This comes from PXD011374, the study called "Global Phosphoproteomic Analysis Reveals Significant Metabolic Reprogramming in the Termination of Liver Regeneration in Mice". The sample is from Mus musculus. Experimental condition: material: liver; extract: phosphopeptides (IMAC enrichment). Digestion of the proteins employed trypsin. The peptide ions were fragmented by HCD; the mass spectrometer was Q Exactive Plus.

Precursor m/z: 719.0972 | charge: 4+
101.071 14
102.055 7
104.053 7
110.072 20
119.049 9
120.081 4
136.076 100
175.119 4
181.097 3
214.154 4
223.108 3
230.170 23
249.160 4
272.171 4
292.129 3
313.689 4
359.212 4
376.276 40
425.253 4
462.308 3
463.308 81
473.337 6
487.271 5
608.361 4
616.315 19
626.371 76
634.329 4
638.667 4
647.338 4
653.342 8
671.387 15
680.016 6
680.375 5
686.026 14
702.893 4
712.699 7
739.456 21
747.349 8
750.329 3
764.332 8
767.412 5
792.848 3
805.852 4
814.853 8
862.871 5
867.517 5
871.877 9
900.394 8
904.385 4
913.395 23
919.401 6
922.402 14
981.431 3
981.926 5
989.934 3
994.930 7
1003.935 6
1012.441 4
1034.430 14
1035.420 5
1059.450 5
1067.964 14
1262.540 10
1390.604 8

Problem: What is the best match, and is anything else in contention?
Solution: [TMT6plex]-EQEMGDDLDQHTNTYQIYSK[TMT6plex] (99%)

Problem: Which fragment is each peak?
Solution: 376.28: y1+, 463.31: y2+, 626.37: y3+, 313.69: y3++, 739.46: y4+, 867.52: y5+, 359.21: b1+, 487.27: b2+, 616.32: b3+, 747.35: b4+, 919.40: b6+, 1034.43: b7+, 1262.54: b9+, 1390.60: b10+, 764.33: b11++, 814.85: b12++, 871.88: b13++, 922.40: b14++, 1003.94: b15++, 1067.96: b16++, 608.36: y3-H2O+, 425.25: y5-H2O++, 805.85: b12-H2O++, 862.87: b13-H2O++, 913.40: b14-H2O++, 994.93: b15-H2O++, 1059.45: b16-NH3++, 292.13: internal YQ, 101.07: immonium Q, 102.06: immonium E, 104.05: immonium M, 110.07: immonium H, 136.08: immonium Y, 230.17: intact tag

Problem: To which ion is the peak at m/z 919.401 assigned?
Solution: m/z 919.401, ion b6+, the first 6 residues (EQEMGD), charge 1+.